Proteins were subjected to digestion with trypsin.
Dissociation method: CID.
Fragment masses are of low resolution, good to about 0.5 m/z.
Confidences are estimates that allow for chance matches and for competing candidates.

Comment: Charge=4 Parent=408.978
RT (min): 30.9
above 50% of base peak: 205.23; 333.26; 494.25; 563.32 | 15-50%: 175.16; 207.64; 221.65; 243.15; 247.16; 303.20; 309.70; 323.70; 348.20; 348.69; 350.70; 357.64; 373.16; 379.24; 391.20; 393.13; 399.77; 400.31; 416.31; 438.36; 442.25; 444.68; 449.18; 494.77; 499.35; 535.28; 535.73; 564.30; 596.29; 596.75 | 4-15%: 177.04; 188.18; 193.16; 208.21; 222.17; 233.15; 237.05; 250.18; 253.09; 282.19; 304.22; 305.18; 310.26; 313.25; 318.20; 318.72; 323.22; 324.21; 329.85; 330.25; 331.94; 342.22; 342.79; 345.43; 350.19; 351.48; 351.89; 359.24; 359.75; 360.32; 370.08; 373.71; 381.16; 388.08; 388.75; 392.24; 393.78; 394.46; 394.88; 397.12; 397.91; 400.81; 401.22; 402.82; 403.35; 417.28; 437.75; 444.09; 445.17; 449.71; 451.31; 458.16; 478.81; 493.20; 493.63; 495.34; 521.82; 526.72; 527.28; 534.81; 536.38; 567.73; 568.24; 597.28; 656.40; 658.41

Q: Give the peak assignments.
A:
  175.16 y1
  303.20 y2
  416.31 y3
  563.32 y4
  350.70 y5++
  494.25 y8++
  596.29 y10++
  442.25 b1
  221.65 b1++
  499.35 b2
  357.64 b7+++
  417.28 y3 isotope
  564.30 y4 isotope

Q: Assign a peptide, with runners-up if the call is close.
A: (tmtpro)-HGFVSTHFLQR (99%)

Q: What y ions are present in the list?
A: y1, y2, y3, y4, y5, y8 and y10.

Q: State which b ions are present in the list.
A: b1, b2 and b7.